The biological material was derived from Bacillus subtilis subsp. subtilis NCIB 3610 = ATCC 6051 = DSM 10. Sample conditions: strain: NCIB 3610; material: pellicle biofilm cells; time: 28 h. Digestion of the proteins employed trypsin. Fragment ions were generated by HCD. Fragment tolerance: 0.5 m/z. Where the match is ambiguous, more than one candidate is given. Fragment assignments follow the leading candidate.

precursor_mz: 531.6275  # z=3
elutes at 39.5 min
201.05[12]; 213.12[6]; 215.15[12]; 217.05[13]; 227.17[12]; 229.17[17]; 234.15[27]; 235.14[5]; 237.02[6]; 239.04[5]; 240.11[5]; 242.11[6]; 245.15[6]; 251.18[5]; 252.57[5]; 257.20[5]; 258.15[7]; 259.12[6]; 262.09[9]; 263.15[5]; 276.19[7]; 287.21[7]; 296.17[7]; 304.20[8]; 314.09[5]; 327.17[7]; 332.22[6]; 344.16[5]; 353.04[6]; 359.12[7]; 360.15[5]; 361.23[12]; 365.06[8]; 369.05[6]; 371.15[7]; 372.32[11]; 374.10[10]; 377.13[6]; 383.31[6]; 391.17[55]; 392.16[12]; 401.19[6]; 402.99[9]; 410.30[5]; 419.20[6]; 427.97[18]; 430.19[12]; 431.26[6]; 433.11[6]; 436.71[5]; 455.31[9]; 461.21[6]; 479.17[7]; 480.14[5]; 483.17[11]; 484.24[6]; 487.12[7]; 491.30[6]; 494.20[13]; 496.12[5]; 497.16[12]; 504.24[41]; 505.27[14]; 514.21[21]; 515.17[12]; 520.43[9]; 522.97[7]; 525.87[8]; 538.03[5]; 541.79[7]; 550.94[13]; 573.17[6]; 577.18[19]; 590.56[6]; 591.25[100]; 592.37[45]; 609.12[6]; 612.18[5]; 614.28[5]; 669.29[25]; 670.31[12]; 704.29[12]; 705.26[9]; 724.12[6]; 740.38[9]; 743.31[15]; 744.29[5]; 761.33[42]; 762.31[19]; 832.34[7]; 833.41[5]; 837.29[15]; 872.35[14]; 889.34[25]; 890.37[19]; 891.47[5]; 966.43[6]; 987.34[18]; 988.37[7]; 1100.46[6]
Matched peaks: 304.20 (y2 +ER), 391.17 (y3 +S), 504.24 (y4 +I), 591.25 (y5 +S), 704.29 (y6 +L), 761.33 (y7 +G), 491.30 (y9(2+) +GY), 242.11 (b2 +KI), 669.29 (b7), 832.34 (b8 +Y), 889.34 (b9 +G), 374.10 (y3-17), 743.31 (y7-18), 372.32 (y7-18(2+)), 872.35 (b9-17), 455.31 (a5), 525.87 (parent-18(3+)), 392.16 (y3 13C), 505.27 (y4 13C), 592.37 (y5 13C), 670.31 (b7 13C), 762.31 (y7 13C)
Top candidate: KIAGLEGYGLSISER
Reliability: secure
Mods: none; Calculated monoisotopic mass: 1591.8570 Da; Explained intensity: 43%; Cleavages seen: 9 of 14; Protein's organism: Bacillus subtilis; Precursor neutral mass: 1591.861 Da; Order taken from the database: K1-I2, A3-E6, E14-R15